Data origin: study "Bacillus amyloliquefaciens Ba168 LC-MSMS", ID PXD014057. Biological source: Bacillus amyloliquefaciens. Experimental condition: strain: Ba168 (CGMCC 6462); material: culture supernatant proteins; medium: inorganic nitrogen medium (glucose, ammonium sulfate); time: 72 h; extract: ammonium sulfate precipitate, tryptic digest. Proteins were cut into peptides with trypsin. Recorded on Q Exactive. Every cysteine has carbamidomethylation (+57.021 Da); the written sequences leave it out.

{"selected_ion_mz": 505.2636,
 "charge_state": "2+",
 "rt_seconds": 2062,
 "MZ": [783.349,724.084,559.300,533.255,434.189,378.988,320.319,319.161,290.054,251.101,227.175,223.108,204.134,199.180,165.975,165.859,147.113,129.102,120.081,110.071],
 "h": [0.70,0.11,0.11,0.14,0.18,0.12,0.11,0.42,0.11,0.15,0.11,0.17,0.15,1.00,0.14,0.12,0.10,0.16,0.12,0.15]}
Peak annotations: {"147.113": "y1+", "204.134": "y2+", "319.161": "y3+", "434.189": "y4+", "533.255": "y5+", "783.349": "y7+", "227.175": "b2+", "129.102": "y1-H2O+", "199.180": "a2+", "223.108": "internal SY-CO", "251.101": "internal SY"}
What it could be:
- LISYVDDGK: 99%
Modifications: none; Formula: C45H72N10O16; Calculated mass: 1008.5128 Da; Precursor mass error: -0.1 ppm; Share of listed intensity explained: 75%; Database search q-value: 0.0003; Measured neutral mass: 1008.513 Da; Order not shown by the fragments: S3-Y4